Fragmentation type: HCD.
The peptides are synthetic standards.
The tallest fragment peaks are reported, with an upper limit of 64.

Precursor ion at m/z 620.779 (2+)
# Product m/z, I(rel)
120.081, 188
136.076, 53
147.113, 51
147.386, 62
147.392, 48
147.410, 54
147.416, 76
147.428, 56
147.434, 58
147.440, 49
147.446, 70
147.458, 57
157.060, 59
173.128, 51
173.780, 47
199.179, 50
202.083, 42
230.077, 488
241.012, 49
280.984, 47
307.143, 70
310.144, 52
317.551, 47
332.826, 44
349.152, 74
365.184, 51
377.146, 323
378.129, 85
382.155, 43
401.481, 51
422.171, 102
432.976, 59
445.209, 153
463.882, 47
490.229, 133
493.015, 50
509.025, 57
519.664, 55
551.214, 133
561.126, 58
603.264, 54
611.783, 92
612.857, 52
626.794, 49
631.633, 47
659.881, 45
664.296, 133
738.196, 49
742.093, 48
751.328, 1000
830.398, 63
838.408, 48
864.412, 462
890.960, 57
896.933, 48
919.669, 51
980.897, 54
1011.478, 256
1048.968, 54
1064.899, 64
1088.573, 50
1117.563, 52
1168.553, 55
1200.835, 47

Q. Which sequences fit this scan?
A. DNFLSLEDC[Carbamidomethyl]K (99%)

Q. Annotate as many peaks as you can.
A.
y6	751.33
b2	230.08
y7	864.41
b3	377.15
y8	1011.48
immonium F	120.08
y4	551.21
b4	490.23
y5	664.30
y3	422.17
a3	349.15
y2	307.14
y1	147.11
a2	202.08

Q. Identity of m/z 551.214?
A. At m/z 551.214: y4, corresponding to the last 4 residues (EDCK), charge 1+.